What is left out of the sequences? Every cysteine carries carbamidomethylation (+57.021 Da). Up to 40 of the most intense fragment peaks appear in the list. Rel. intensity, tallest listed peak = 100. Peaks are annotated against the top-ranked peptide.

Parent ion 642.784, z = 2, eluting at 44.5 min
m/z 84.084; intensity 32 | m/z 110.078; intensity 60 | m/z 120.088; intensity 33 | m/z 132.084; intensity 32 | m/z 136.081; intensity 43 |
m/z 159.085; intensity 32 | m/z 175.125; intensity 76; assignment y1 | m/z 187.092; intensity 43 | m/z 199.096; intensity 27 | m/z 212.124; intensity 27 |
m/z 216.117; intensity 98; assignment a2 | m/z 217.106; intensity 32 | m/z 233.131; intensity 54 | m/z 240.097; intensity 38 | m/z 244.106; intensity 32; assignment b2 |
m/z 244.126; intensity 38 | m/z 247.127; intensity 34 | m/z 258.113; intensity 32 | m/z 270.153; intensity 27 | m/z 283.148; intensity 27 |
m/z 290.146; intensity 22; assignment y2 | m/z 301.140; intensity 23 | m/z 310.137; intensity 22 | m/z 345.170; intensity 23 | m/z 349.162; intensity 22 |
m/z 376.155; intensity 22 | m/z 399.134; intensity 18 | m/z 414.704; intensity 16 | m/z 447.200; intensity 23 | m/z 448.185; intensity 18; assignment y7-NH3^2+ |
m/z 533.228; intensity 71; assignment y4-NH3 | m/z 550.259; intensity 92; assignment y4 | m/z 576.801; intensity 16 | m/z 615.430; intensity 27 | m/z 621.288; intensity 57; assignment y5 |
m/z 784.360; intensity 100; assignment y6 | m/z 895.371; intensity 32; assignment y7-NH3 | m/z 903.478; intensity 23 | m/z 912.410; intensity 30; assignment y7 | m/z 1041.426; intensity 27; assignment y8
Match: GWEQYAPYDR
Probability: 0.99
Calculated mass: 1283.5571 Da
Intensity explained: 44%
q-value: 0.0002
From protein: Protein-L-isoaspartate O-methyltransferase (pcm, P56133)
Location: 135-144
Protein's organism: Helicobacter pylori
Precursor neutral mass: 1283.553 Da
Residues the ladder does not order: G1-W2, P7-Y8

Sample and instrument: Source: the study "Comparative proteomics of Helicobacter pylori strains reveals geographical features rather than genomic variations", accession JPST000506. Sample details: organism: Helicobacter pylori. The proteins were cleaved with trypsin.